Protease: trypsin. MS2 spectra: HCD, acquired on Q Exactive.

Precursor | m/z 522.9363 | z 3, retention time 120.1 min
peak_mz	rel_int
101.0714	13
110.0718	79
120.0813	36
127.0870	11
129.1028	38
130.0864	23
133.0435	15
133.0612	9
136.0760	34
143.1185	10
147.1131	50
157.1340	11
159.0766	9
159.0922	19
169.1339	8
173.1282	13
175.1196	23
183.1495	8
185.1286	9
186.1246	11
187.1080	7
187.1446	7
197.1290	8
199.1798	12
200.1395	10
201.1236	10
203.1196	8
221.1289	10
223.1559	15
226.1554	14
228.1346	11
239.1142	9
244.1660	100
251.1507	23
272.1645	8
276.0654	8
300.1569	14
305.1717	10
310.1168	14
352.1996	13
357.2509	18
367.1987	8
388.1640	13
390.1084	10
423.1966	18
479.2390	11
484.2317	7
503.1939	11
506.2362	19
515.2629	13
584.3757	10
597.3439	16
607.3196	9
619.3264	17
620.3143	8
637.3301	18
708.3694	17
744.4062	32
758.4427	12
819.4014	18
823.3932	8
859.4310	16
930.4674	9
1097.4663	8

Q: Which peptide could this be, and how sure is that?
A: GDHLTLADC[Carbamidomethyl]NLLPK - 99%

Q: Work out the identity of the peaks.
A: y2 244.1660 | immonium H 110.0718 | y1 147.1131 | y1-H2O 129.1028 | y6 744.4062 | y1-NH3 130.0864 | int(HL) 251.1507 | b5-H2O 506.2362 | y3 357.2509 | b6 637.3301 | b4 423.1966 | b6-H2O 619.3264 | b7 708.3694 | y7 859.4310 | int(HL-CO) 223.1559 | immonium C(cam) 133.0435 | int(LAD) 300.1569 | b3 310.1168 | y2-H2O 226.1554 | int(HLT) 352.1996 | int(C[Carbamidomethyl]NL) 388.1640 | int(DC[Carbamidomethyl]NL) 503.1939 | int(LA-CO) 157.1340 | int(NL) 228.1346 | y5 584.3757 | int(DC[Carbamidomethyl]N) 390.1084 | int(NL-CO) 200.1395 | y8 930.4674 | int(LA) 185.1286 | b10 1097.4663 | int(DC[Carbamidomethyl]) 276.0654 | b8 823.3932

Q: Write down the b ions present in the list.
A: b3, b4, b6, b7, b8 and b10.

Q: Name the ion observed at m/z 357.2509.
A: The peak at m/z 357.2509 comes from y3, that is, the last 3 residues (LPK), charge 1+.